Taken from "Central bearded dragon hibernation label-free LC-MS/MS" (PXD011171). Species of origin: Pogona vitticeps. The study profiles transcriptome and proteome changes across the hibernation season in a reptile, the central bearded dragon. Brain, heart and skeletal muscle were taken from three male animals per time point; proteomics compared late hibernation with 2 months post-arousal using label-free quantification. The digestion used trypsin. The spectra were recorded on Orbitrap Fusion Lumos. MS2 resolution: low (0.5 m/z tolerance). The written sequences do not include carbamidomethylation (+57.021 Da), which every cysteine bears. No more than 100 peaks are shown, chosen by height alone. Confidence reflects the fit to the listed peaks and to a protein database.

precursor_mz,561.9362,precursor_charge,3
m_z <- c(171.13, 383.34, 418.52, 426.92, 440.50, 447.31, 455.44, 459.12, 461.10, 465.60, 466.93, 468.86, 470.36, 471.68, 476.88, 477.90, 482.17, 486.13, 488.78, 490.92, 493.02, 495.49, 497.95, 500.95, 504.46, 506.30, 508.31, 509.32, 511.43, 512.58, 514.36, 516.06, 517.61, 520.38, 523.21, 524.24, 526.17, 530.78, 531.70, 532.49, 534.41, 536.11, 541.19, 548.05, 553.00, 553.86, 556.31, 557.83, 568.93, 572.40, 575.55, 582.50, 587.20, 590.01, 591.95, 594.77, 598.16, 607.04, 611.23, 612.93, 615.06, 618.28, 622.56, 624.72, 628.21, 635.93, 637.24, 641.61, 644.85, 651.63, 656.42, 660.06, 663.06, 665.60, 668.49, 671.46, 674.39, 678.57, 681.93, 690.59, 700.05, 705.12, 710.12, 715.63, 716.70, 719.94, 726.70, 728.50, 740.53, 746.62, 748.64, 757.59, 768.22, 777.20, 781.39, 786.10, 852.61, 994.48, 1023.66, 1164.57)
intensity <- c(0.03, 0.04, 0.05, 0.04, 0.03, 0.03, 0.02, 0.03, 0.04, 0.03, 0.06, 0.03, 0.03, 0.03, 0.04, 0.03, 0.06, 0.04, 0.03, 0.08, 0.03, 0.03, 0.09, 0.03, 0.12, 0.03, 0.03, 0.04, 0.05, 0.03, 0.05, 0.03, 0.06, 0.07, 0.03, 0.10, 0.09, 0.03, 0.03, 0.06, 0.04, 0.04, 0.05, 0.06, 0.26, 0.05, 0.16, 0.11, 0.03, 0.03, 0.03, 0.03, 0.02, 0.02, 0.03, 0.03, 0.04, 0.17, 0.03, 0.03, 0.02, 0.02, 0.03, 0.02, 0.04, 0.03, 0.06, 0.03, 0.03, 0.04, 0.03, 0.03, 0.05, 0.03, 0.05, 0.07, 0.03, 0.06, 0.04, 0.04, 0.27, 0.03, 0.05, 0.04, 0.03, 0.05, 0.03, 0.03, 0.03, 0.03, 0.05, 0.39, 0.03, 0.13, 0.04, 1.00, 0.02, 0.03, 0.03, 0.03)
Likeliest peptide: LGDGESRTNFSHHAR (confidence 99%)
Mods: none; Elemental formula: C69H106N26O24; Theoretical neutral mass: 1682.7873 Da; Precursor mass error: -0.3 ppm; Explained intensity: 40%; Protein match: Lamin isoform X1 (LMNA, A0ABM5F3T8); Position in protein: 497-511; Species: Pogona vitticeps; Neutral mass: 1682.787 Da
Fragment annotation:
383.34: y3
520.38: y4
607.04: y10²⁺
700.05: y12²⁺
757.59: y13²⁺
786.10: y14²⁺
524.24: y14³⁺
171.13: b2
1164.57: b11
497.95: b14-H2O³⁺
777.20: y14-H2O²⁺ or y14-NH3²⁺
556.31: precursor-H2O³⁺